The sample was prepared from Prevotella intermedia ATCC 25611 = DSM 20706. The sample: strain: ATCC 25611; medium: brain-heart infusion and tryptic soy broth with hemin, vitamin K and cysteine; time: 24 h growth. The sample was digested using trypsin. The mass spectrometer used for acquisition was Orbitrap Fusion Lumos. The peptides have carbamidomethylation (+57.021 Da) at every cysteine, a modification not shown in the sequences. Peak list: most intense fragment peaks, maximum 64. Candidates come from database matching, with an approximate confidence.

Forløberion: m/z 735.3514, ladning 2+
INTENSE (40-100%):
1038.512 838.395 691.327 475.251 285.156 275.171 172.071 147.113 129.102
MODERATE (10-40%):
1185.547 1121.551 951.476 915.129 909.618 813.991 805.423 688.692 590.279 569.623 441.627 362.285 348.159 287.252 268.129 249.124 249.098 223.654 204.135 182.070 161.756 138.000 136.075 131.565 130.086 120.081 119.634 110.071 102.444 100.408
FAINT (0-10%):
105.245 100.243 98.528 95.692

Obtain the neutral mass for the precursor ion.
Taking the proton mass 1.00728 off the m/z and then multiplying by 2 gives 1468.688 Da.

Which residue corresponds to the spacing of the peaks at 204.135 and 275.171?
Between the peaks lies a gap of 71.036, matching alanine (A), for which the residue mass is 71.037.

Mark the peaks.
y1 +K (147.113), y2 +G (204.135), y3 +A (275.171), y5 +AE (475.251), y6 +D (590.279), y7 +T (691.327), y8 +F (838.395), y9 +I (951.476), y10 +S (1038.512), y11 +M[+15.9949] (1185.547), b2 +NG (172.071), b3 +L (285.156), y1-H2O (129.102), y1-NH3 (130.086), y11-CH4SO (1121.551), b3-NH3 (268.129), FT internal (249.124), LM[+15.9949]S internal (348.159), imm. F (120.081)

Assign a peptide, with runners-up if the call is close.
NGLM[+15.9949]SIFTDAEAGK
ID confidence: high